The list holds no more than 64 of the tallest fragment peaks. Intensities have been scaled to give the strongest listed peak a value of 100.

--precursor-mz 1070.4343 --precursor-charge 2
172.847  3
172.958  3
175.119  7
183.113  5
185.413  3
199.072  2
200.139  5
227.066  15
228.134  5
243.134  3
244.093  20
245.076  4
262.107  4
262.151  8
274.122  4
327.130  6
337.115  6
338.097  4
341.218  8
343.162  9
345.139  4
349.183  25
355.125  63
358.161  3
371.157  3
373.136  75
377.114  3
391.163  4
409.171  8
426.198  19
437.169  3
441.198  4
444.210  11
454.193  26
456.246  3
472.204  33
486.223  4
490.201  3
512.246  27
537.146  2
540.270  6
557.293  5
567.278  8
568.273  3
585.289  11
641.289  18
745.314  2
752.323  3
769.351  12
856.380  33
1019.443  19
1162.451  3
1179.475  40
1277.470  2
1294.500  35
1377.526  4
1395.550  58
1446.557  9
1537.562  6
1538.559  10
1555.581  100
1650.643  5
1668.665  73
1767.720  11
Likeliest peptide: EDQVLC[Carbamidomethyl]TDC[Carbamidomethyl]YSQEYSSR (prob. 0.99)
Formula: C86H130N24O36S2 | Monoisotopic mass: 2138.8521 Da | Precursor mass error: +0.9 ppm | Matched intensity: 88% | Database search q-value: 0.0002 | Measured neutral mass: 2138.854 Da
Fragment ions:
172.847  3 ?
172.958  3 ?
175.119  7 y1
183.113  5 ?
185.413  3 ?
199.072  2 ?
200.139  5 int QV-CO
227.066  15 b2-H2O
228.134  5 int QV
243.134  3 ?
244.093  20 int DQ
245.076  4 b2
262.107  4 ?
262.151  8 y2
274.122  4 int LC[Carbamidomethyl]
327.130  6 ?
337.115  6 ?
338.097  4 ?
341.218  8 int QVL
343.162  9 int DQV
345.139  4 a3
349.183  25 y3
355.125  63 b3-H2O
358.161  3 ?
371.157  3 ?
373.136  75 b3
377.114  3 int C[Carbamidomethyl]TD
391.163  4 ?
409.171  8 ?
426.198  19 ?
437.169  3 ?
441.198  4 ?
444.210  11 a4
454.193  26 b4-H2O
456.246  3 int DQVL
472.204  33 b4
486.223  4 ?
490.201  3 int LC[Carbamidomethyl]TD
512.246  27 y4
537.146  2 int C[Carbamidomethyl]TDC[Carbamidomethyl]
540.270  6 ?
557.293  5 a5
567.278  8 b5-H2O
568.273  3 ?
585.289  11 b5
641.289  18 y5
745.314  2 b6
752.323  3 y6-NH3
769.351  12 y6
856.380  33 y7
1019.443  19 y8
1162.451  3 y9-NH3
1179.475  40 y9
1277.470  2 y10-NH3
1294.500  35 y10
1377.526  4 ?
1395.550  58 y11
1446.557  9 ?
1537.562  6 y12-H2O
1538.559  10 y12-NH3
1555.581  100 y12
1650.643  5 y13-H2O
1668.665  73 y13
1767.720  11 y14

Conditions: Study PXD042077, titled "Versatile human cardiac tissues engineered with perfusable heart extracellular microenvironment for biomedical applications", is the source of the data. This sample is of Sus scrofa domesticus origin. Sample conditions: material: decellularized heart extracellular matrix hydrogel. Cleavage enzyme: trypsin. The mass spectrometer used was Q Exactive HF, with HCD as the fragmentation method.